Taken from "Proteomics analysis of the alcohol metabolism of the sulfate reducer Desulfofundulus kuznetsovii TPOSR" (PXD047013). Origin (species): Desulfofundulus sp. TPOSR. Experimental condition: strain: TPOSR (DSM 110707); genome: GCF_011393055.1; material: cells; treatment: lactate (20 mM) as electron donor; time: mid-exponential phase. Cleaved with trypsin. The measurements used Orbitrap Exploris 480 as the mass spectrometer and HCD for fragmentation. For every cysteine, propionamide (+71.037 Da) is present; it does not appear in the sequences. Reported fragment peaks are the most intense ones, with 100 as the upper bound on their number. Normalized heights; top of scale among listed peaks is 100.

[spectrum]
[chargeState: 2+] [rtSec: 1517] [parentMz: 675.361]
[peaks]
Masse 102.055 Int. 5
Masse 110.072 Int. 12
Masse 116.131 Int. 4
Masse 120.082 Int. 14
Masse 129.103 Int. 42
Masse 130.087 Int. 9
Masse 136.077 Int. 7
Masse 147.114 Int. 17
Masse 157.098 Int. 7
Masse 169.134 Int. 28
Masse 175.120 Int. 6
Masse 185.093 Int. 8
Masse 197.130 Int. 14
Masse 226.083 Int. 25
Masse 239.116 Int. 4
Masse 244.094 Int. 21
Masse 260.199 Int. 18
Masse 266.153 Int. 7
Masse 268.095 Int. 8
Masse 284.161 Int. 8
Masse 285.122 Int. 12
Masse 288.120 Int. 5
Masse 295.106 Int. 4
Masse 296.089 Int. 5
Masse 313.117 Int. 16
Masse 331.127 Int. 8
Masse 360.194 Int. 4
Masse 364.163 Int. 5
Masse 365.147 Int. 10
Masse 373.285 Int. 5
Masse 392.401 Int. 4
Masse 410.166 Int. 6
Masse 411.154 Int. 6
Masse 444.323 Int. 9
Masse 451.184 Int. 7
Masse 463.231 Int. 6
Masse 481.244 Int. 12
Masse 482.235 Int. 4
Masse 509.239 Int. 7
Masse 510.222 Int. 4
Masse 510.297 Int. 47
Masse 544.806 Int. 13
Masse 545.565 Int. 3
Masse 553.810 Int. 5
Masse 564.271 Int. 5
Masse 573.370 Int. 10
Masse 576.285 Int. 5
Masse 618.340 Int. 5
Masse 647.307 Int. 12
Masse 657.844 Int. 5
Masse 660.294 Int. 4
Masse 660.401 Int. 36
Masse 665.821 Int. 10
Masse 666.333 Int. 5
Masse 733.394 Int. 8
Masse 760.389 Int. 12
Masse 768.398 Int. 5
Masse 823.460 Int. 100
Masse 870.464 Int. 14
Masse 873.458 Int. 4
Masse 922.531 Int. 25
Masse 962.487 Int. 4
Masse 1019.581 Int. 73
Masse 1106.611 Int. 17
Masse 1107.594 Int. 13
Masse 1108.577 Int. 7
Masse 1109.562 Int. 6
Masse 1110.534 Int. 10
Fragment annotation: {"147.114": "y1 +K", "260.199": "y2 +I", "373.285": "y3 +I", "444.323": "y4 +A", "573.370": "y5 +E", "660.401": "y6 +S", "823.460": "y7 +Y", "922.531": "y8 +V", "1019.581": "y9 +P", "510.297": "y9²⁺", "1106.611": "y10 +S", "553.810": "y10²⁺", "244.094": "b2 +EN", "331.127": "b3 +S", "129.103": "y1-H2O", "130.087": "y1-NH3", "544.806": "y10-H2O²⁺", "226.083": "b2-H2O", "313.117": "b3-H2O", "410.166": "b4-H2O", "411.154": "b4-NH3", "509.239": "b5-H2O", "510.222": "b5-NH3", "102.055": "a1", "157.098": "internal SP-CO", "169.134": "internal PV-CO", "185.093": "internal SP", "197.130": "internal PV", "266.153": "internal SPV-H2O", "284.161": "internal SPV", "288.120": "internal SEA", "360.194": "internal PVY", "451.184": "internal YSEA", "647.307": "internal PVYSEA", "136.077": "Imm-Y"}
Best hit: ENSPVYSEAIIK 0.90
Matched intensity: 73%
Measured neutral mass: 1348.707 Da